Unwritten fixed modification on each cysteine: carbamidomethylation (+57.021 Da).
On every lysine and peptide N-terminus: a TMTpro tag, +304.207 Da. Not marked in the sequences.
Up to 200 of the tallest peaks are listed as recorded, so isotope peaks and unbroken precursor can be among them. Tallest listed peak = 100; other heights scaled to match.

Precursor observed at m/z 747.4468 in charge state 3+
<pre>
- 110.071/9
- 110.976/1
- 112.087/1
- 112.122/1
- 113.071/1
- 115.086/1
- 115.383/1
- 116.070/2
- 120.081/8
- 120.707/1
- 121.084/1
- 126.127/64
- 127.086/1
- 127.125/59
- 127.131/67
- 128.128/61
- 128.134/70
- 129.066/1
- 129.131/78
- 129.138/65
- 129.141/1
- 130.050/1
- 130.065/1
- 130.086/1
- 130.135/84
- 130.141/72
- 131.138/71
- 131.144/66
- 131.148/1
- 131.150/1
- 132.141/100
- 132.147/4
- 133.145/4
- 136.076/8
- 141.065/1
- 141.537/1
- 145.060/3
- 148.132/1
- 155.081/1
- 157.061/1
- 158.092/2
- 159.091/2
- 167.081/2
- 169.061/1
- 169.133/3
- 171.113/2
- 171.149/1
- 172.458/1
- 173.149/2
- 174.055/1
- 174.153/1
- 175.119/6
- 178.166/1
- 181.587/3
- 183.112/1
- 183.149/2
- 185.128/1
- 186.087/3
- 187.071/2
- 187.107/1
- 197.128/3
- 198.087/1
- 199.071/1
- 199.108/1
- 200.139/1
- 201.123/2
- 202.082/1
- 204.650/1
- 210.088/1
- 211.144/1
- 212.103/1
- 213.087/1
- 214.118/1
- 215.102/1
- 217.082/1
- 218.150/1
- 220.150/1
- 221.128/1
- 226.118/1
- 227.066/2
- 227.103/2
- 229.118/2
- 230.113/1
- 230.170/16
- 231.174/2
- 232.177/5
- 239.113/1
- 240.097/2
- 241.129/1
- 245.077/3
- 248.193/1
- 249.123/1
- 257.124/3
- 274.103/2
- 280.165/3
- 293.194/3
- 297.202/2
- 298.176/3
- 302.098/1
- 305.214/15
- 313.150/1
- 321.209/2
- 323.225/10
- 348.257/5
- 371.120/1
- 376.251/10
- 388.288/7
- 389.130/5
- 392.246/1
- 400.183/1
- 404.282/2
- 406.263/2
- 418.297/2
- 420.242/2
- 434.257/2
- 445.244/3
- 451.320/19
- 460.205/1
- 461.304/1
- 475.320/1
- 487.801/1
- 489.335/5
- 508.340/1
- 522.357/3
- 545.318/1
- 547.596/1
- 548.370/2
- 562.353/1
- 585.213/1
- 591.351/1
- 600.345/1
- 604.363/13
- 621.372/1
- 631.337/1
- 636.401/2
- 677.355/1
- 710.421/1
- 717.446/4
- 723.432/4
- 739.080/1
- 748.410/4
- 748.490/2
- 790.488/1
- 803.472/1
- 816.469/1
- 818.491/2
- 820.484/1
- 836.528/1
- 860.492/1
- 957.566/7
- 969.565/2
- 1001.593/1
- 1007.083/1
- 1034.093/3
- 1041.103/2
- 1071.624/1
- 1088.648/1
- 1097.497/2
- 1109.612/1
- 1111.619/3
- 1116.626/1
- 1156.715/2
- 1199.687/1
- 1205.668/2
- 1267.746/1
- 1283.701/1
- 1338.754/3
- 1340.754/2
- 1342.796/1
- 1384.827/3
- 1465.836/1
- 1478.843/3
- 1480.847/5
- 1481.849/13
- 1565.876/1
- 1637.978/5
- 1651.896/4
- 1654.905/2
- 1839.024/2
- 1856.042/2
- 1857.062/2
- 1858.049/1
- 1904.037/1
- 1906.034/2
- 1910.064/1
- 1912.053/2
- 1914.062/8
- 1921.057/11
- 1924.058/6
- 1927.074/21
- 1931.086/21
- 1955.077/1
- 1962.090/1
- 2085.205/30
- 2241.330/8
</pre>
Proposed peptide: ALDLTRPVTFVSNAK
Estimated probability: 0.99
Modifications: only the fixed ones; Molecular formula: C89[13C]14H172N22[15N]4O28; Monoisotopic mass: 2239.3185 Da; Explained intensity: 70%; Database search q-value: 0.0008; Protein match: Beta-glucuronidase (Gusb, P12265); Measured neutral mass: 2239.319 Da
Peak assignments:
- 112.087: imm. R-17
- 120.081: imm. F
- 121.084: imm. F 13C
- 126.127: tag reporter
- 127.125: tag reporter
- 127.131: tag reporter
- 128.128: tag reporter
- 128.134: tag reporter
- 129.131: tag reporter
- 129.138: tag reporter
- 129.141: tag reporter
- 130.135: tag reporter
- 130.141: tag reporter
- 131.138: tag reporter
- 131.144: tag reporter
- 131.148: tag reporter
- 131.150: tag reporter
- 132.141: tag reporter
- 132.147: tag reporter
- 133.145: tag reporter
- 305.214: whole tag
- 348.257: a1
- 376.251: b1
- 451.320: y1
- 487.801: b6^2+
- 489.335: b2
- 522.357: y2
- 604.363: b3
- 636.401: y3
- 717.446: b4
- 723.432: y4
- 818.491: b5
- 957.566: b6-17
- 969.565: y6

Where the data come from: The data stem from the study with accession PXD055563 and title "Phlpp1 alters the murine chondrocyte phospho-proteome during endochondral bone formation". The specimen is from Mus musculus. The sample: material: chondrocytes; extract: total protein (unenriched); fraction: 08. Proteolytic enzyme: trypsin. Note that the instrument was Orbitrap Fusion Lumos.